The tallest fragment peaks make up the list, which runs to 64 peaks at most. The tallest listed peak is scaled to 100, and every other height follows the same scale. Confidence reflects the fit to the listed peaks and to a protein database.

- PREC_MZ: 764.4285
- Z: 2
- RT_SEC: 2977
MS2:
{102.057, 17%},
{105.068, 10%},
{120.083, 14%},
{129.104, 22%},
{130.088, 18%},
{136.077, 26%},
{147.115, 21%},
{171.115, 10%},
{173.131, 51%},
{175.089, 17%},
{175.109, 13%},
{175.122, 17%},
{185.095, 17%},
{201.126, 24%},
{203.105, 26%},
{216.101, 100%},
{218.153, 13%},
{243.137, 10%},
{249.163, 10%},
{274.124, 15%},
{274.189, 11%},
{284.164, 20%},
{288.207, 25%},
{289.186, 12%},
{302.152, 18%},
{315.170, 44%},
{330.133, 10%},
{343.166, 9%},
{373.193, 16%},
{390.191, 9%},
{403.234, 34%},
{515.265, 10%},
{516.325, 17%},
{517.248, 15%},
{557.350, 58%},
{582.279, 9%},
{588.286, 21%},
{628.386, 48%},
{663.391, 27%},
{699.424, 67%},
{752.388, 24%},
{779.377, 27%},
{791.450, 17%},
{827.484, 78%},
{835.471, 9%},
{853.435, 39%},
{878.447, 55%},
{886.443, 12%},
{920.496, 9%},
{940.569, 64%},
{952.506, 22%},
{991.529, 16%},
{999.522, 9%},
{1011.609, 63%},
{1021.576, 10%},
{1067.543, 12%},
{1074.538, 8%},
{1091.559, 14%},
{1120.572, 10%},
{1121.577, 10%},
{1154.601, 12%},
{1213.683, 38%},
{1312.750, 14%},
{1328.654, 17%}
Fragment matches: 175.122 is y1, 288.207 is y2, 557.350 is y5, 628.386 is y6, 699.424 is y7, 827.484 is y8, 940.569 is y9, 1011.609 is y10, 1213.683 is y11, 1312.750 is y12, 216.101 is b2, 315.170 is b3, 517.248 is b4, 588.286 is b5, 274.124 is int. W[+15.9949]A, 302.152 is int. VW[+15.9949], 373.193 is int. VW[+15.9949]A, 515.265 is int. W[+15.9949]ALQ
Hits:
#1 SQVW[+15.9949]ALQAAPTALR: high
PTMs: oxidation on W4; Chemical formula: C68H110N20O20; Calculated mass: 1526.8205 Da; Precursor mass error: +14.3 ppm; Explained intensity: 47%; Bonds covered: 10 of 13; From protein: 2,3-butanediol dehydrogenase, S-alcohol forming, (S)-acetoin-specific (C122C_1920, A0A9Q3XTX1); Residues: 114-127; Species: Leuconostoc gasicomitatum; Stretches of unproven order: S1-Q2, P10-A12

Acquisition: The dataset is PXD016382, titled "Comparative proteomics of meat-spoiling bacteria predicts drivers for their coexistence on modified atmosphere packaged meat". Sample conditions: material: bacterial cells; medium: meat simulation medium; time: exponential growth phase. The protease used was trypsin. Instrument used: Q Exactive HF-X. Fragmentation used: HCD.